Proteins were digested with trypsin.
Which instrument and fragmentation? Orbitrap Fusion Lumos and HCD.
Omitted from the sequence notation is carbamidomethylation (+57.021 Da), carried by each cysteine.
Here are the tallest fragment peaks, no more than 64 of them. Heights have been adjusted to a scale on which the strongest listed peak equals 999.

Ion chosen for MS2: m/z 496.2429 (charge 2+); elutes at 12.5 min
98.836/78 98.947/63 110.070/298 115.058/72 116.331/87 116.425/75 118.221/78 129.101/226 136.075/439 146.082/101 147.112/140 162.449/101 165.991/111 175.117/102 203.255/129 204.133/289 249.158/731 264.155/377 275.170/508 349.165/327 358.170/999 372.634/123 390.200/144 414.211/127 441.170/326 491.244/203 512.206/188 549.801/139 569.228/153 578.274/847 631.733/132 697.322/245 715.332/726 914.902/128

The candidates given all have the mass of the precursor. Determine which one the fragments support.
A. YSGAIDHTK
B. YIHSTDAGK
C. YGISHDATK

B

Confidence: 0.99
Assigned peaks: y(1) at 147.112, y(2) at 204.133, y(3) at 275.170, y(4) at 390.200, y(5) at 491.244, y(6) at 578.274, y(7) at 715.332, y(7)++ at 358.170, b(3) at 414.211, y(1)-H2O at 129.101, y(7)-H2O at 697.322, y(7)-H2O++ at 349.165, a(2) at 249.158, int. HSTD at 441.170, immonium H at 110.070, immonium Y at 136.075